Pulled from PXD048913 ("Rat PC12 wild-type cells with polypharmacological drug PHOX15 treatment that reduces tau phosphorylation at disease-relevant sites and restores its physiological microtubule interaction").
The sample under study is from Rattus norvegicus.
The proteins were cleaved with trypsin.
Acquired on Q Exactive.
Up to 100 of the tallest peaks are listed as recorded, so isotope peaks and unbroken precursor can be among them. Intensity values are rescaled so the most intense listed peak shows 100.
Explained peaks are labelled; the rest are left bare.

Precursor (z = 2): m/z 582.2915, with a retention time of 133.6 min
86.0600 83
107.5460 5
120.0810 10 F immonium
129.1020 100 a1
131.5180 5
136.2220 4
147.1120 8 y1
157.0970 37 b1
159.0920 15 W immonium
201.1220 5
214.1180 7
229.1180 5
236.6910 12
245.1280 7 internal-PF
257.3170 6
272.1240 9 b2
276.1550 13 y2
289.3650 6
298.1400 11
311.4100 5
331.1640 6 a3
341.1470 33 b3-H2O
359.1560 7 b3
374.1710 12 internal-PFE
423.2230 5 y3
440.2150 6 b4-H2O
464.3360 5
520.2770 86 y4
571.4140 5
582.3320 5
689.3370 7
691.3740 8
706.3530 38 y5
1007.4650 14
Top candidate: (carb)-IDSVWPFEK (90%)
Mods: carbamylation on the N-terminus
Chemical formula: C55H78N12O16
Monoisotopic mass: 1162.5659 Da
Explained intensity: 66%
Protein match: Synaptic vesicle membrane protein VAT-1 homolog (Vat1, Q3MIE4)
Location: 369-377
Species: Rattus norvegicus
Observed mass: 1162.568 Da